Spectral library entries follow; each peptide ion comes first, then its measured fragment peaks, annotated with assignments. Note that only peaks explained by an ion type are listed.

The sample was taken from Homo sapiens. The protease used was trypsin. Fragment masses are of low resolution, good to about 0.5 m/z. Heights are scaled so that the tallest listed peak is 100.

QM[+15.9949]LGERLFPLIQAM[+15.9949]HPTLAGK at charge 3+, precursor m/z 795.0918
586.44	55.2 y6+
587.35	22.0 y6+ 13C
658.11	24.4 b11++
752.90	100.0 y20+++
870.57	31.4 y8+
899.56	43.6 b15++
941.49	36.9 y9+
942.59	18.5 y9+ 13C
1069.61	43.7 y10+
1090.63	34.6 b19++
1182.74	12.6 y11+
1201.71	14.3 b10+
1314.76	22.7 b11+
1442.90	10.7 b12+
Confidence: 99%

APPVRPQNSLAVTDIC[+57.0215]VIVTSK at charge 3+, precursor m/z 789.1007
335.26	22.3 y3+
434.29	22.5 y4+
503.16	10.3 b5-H2O+
530.91	23.5 b10++
566.55	62.0 b11++
616.02	100.0 b12++
646.33	18.9 y6+
653.63	16.8 y12++
724.21	83.1 b14++
780.58	75.5 b15++
910.26	20.8 b17++
919.58	49.9 y8+
1001.29	15.0 y18++
1015.97	42.7 b19++
1034.56	38.2 y9+
1035.50	27.4 y9+ 13C
1099.04	29.1 y20++
1131.45	17.4 b11+
1135.51	73.1 y10+
1136.60	48.1 y10+ 13C
1230.87	10.4 b12+
1234.67	35.3 y11+
1235.62	19.6 y11+ 13C
1305.60	9.6 y12+
Confidence: 99%